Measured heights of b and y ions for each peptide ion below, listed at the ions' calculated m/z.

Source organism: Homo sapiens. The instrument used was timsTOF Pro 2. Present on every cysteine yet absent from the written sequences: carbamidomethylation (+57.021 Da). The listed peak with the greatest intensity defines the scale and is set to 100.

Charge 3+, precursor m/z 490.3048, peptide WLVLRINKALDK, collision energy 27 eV
262.140;11 <y2> / 375.224;36 <y3> / 448.279;12 <b7 2+> / 479.296;32 <y8 2+> / 512.323;50 <b4>
512.327;44 <b8 2+> / 535.838;99 <y9 2+> / 585.372;90 <y10 2+> / 604.387;53 <b10 2+> / 641.914;100 <y11 2+>
781.508;54 <b6> / 1023.646;11 <b8> / 1070.668;24 <y9>

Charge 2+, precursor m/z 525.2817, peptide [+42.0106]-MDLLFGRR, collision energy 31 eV
289.085;69 <b2> / 402.169;72 <b3> / 515.253;100 <b4> / 648.394;42 <y5> / 875.444;17 <b7>

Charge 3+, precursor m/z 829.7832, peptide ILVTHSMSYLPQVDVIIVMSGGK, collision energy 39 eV
326.195;43 <b6 2+> / 326.244;41 <b3> / 348.188;56 <y4> / 435.231;91 <b8 2+> / 479.228;57 <y5>
516.763;10 <b9 2+> / 559.318;61 <y11 2+> / 564.350;33 <b5> / 573.305;42 <b10 2+> / 578.297;88 <y6>
621.831;41 <b11 2+> / 651.382;28 <b6> / 671.874;77 <y13 2+> / 685.860;40 <b12 2+> / 691.381;60 <y7>
728.416;59 <y14 2+> / 735.395;76 <b13 2+> / 782.423;36 <b7> / 804.465;75 <y8> / 869.455;37 <b8>
903.533;56 <y9> / 1018.560;21 <y10> / 1032.518;52 <b9> / 1117.629;99 <y11> / 1145.602;100 <b10>
1242.655;20 <b11> / 1245.687;20 <y12> / 1342.740;53 <y13> / 1370.714;11 <b12>